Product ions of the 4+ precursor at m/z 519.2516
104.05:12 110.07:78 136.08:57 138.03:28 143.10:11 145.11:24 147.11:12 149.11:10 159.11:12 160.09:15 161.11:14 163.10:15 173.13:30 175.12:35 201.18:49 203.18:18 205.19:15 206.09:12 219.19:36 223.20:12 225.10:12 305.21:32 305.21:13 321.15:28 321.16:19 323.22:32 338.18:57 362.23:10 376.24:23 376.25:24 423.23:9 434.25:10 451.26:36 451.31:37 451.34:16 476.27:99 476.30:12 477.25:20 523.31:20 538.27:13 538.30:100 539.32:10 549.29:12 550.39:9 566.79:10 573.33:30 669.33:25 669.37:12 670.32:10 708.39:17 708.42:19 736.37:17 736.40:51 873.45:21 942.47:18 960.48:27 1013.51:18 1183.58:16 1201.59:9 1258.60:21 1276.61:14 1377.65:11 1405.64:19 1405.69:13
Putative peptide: (itraq8)-GNPYHSATSGEMSIYR 0.99
Precursor mass error: -5.8 ppm
Cleavages seen: 13 of 15
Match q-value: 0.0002
Source protein: UTP-monosaccharide-1-phosphate uridylyltransferase (Ahy_A08g038181, A0A445BST8)
Protein positions: 442-457
Taxon: Arachis hypogaea
Residues whose order the peaks leave open: A7-T8, S9-G10
Labelled peaks:
  175.12 y(1)
  338.18 y(2)
  451.26 y(3)
  538.30 y(4)
  669.33 y(5)
  362.23 b(1)
  476.27 b(2)
  573.33 b(3)
  736.40 b(4)
  873.45 b(5)
  960.48 b(6)
  566.79 b(8)^2+
  1276.61 b(10)
  321.15 y(2)-NH3
  942.47 b(6)-H2O
  1013.51 b(7)-H2O
  1201.59 b(9)-H2O
  1258.60 b(10)-H2O
  225.10 int(HS)
  104.05 immonium M
  110.07 immonium H
  136.08 immonium Y
  305.21 tag ion

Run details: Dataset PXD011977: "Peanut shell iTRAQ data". Sample from Arachis hypogaea. Sample conditions: run type: fraction series; material: shell; extract: high-pH reversed-phase peptide fraction; itraq channels: mixed treatment conditions. Digested with trypsin. Acquisition instrument: TripleTOF 5600.